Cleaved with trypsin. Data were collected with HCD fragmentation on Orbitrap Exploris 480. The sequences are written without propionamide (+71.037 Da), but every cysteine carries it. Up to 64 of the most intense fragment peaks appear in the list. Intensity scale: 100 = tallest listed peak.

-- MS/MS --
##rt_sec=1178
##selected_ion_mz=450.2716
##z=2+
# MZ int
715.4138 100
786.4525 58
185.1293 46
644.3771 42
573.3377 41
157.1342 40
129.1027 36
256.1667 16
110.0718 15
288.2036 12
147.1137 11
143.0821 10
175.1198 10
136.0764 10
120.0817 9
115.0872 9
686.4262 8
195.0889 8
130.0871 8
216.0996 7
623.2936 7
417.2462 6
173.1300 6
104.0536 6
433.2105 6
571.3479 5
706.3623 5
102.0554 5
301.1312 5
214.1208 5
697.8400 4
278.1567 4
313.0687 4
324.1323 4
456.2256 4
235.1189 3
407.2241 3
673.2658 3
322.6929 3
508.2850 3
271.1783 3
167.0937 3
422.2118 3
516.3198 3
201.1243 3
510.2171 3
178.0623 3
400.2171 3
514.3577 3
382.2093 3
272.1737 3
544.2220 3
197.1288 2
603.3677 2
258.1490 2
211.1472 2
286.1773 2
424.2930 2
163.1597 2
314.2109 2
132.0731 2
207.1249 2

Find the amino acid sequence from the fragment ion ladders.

The neutral mass calculated from the precursor m/z 450.2716 and charge 2+ is 898.529 Da.

Take water plus a proton (19.018) as the start and read the y series from the C-terminus:
y1 175.1198: +156.1020 = R
y2 288.2036: +113.0838 = L/I
y3 417.2462: +129.0426 = E
y4 516.3198: +99.0736 = V
y5 573.3377: +57.0179 = G
y6 644.3771: +71.0394 = A
y7 715.4138: +71.0367 = A
y8 786.4525: +71.0387 = A
From the last y ion up to MH+: 113.08 = L/I

b fragments, read from the N-terminus, starting with one proton (1.007):
b2 185.1293: +184.1220 = a gap that may be A + L/I (this step gives no order)
b3 256.1667: +71.0374 = A

We match the spectrum to IAAAGVEIR, calculated mass 898.524 Da. The steps do not tell L from I, so the letters chosen there are not shown by the ladders.

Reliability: 99%
Fragment matches: 715.4138 (y7) | 786.4525 (y8) | 185.1293 (b2) | 644.3771 (y6) | 573.3377 (y5) | 157.1342 (a2) | 256.1667 (b3) | 288.2036 (y2) | 143.0821 (int AA) | 175.1198 (y1) | 115.0872 (int AA-CO) | 417.2462 (y3) | 102.0554 (E immonium) | 214.1208 (int AAA) | 322.6929 (y6(2+)) | 271.1783 (y2-NH3) | 516.3198 (y4) | 400.2171 (y3-NH3)